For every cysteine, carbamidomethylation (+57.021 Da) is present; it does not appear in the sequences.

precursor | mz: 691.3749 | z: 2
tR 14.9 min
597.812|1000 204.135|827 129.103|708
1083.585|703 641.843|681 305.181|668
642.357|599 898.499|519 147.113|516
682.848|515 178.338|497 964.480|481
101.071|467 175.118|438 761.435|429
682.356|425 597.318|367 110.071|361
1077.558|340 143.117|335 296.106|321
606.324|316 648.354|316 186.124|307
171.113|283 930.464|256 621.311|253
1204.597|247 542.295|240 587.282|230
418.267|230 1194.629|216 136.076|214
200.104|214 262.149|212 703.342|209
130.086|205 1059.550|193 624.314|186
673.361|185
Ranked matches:
1. VAQGQHLTELTGK (prob. 99%)
Modified residues: none
Precursor error: -0.6 ppm
Intensity explained: 71%
From protein: DNA replication and repair protein RecF (recF, Q9KVX4)
Protein positions: 288-300
Measured neutral mass: 1380.735 Da
Identified fragments: 101.071 = immonium Q | 110.071 = immonium H | 129.103 = y1-H2O | 130.086 = y1-NH3 | 143.117 = a2 | 147.113 = y1 | 171.113 = b2 | 186.124 = y2-H2O | 200.104 = int(AQ) | 204.135 = y2 | 305.181 = y3 | 418.267 = y4 | 542.295 = y10++ | 597.318 = y11-H2O++ | 597.812 = y11-NH3++ | 606.324 = y11++ | 621.311 = b6 | 641.843 = y12++ | 648.354 = y6 | 761.435 = y7 | 898.499 = y8 | 964.480 = b9 | 1059.550 = b10-H2O | 1077.558 = b10 | 1083.585 = y10 | 1194.629 = y11-NH3

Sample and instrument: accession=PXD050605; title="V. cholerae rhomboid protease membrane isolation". Sample species: Vibrio cholerae O1 biovar El Tor str. N16961. Recorded for this sample: strain: N16961; material: membrane fraction; fraction: gel band 10. Digestion of the proteins employed trypsin. Instrument: Orbitrap Fusion Lumos.